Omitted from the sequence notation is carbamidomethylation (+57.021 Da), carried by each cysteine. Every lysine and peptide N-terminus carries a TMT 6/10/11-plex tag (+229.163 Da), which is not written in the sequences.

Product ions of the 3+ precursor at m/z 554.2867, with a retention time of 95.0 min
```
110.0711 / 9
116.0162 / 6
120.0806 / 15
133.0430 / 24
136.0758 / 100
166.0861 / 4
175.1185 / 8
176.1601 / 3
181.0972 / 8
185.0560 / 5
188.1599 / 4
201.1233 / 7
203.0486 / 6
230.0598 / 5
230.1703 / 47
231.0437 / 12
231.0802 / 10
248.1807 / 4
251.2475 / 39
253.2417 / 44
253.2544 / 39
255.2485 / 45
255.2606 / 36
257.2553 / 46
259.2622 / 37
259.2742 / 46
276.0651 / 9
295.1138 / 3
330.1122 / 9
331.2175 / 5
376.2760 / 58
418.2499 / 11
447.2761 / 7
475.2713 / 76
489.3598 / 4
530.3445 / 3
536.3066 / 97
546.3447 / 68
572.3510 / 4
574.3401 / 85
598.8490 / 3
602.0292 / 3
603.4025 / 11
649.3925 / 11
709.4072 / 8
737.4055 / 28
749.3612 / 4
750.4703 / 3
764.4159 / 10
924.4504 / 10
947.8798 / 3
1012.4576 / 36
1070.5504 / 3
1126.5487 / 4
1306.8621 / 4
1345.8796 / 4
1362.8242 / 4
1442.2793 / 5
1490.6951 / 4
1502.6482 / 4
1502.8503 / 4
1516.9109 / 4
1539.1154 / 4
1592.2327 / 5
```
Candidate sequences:
1. TSGVYCDICK 0.99
PTMs: only the fixed ones | Elemental formula: C65[13C]8H119N15[15N]2O22S2 | Monoisotopic mass: 1659.8366 Da | Mass error: +1.0 ppm | Share of listed intensity explained: 56% | Backbone bonds with an ion: 9 of 9 | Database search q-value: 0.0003 | Protein's organism: Mytilus galloprovincialis | Neutral mass: 1659.838 Da | Stretches of unproven order: none
Marked peaks:
376.28: y1 +K
536.31: y2 +C
649.39: y3 +I
764.42: y4 +D
924.45: y5 +C
331.22: b1 +T
418.25: b2 +S
475.27: b3 +G
574.34: b4 +V
737.41: b5 +Y
1012.46: b7 +CD
447.28: a3
546.34: a4
709.41: a5
276.07: int(CD)
133.04: Imm-C(cam)
136.08: Imm-Y
230.17: intact tag

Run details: Source organism: Mytilus galloprovincialis. The sample: material: oocytes; multiplexed conditions: seawater control, DMSO 1.5 M, ethylene glycol 1.5 M, each cryoprotectant with flash freezing or monitored slow freezing; fraction: 4. The protein sample was treated with trypsin for digestion. Instrument of acquisition: LTQ Orbitrap Elite.